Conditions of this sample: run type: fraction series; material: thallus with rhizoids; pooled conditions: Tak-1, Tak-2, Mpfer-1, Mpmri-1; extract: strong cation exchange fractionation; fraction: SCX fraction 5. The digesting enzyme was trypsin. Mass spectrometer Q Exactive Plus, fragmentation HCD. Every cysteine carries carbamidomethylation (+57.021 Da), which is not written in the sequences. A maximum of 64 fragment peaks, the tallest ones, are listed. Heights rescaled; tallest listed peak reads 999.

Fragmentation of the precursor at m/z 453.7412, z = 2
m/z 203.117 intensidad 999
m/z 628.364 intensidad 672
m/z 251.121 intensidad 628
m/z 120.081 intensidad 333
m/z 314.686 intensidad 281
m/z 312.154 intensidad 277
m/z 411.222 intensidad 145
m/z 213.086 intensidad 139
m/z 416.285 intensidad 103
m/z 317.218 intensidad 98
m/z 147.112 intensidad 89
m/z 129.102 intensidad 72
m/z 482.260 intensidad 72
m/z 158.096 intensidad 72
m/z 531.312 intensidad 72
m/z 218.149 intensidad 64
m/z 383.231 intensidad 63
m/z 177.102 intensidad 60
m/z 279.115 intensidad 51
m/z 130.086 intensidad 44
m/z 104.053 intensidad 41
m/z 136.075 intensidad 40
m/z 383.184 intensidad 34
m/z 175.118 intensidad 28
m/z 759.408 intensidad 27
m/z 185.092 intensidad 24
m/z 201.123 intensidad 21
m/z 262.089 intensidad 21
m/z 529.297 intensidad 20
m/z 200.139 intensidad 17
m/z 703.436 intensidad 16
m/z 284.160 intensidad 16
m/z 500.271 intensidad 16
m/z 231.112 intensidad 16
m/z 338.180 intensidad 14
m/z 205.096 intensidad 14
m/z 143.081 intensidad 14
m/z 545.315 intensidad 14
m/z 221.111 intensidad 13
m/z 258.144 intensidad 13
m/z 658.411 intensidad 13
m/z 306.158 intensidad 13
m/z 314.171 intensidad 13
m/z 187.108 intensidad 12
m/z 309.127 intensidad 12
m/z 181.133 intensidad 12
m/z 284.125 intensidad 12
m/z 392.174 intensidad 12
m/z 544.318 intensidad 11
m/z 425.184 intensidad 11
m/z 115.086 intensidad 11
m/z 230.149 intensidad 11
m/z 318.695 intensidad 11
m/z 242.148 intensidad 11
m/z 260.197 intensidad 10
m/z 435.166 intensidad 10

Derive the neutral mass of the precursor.
Evaluating 2 × (m/z − 1.00728) gives 905.468 Da.

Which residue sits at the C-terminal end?
Lysine (K).

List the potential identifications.
FMPDVVAK (0.99)

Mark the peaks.
104.053 -> imm. M, 120.081 -> imm. F, 129.102 -> y1-H2O, 130.086 -> y1-NH3, 147.112 -> y1, 185.092 -> int PD-CO, 200.139 -> y2-H2O, 201.123 -> y2-NH3, 213.086 -> int PD, 218.149 -> y2, 251.121 -> a2, 279.115 -> b2, 312.154 -> int PDV, 314.171 -> int DVV, 314.686 -> y6 2+, 317.218 -> y3, 411.222 -> int PDVV, 416.285 -> y4, 482.260 -> int PDVVA, 531.312 -> y5, 628.364 -> y6, 759.408 -> y7

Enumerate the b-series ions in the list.
b2.

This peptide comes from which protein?
Rhodanese domain-containing protein (AXG93_1433s1470, A0A176W8Y3), residues 174 to 181.